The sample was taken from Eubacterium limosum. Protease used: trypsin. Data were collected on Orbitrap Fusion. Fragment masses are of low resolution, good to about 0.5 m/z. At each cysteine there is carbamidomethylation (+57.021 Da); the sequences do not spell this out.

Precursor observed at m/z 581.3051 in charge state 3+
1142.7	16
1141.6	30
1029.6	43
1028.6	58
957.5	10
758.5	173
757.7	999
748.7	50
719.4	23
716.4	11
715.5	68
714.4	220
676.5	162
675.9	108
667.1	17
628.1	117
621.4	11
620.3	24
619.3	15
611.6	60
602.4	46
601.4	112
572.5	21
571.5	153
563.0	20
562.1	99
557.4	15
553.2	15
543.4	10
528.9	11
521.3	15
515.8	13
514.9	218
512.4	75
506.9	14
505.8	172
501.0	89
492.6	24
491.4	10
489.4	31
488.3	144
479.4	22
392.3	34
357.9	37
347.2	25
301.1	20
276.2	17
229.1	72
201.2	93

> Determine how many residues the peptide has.
15 residues in total.

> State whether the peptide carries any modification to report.
Nope.

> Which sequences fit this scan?
DLYEVVHTAILPDEK (99%)

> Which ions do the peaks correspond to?
201.2	a2
229.1	b2
276.2	y2
357.9	y6^2
392.3	b3
479.4	b8^2
488.3	y4
489.4	y4 isotope
505.8	b9-H2O^2
512.4	y9^2
514.9	b9^2
562.1	y10^2
571.5	b10^2
601.4	y5
611.6	y11^2
620.3	b5
621.4	b5 isotope
628.1	b11^2
675.9	y12^2
676.5	b12^2
714.4	y6
715.5	y6 isotope
719.4	b6
757.7	y13^2
957.5	b8
1028.6	b9
1029.6	b9 isotope
1141.6	b10
1142.7	b10 isotope

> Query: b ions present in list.
b2, b3, b5, b6, b8, b9, b10, b11 and b12.

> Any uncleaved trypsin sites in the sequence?
None present.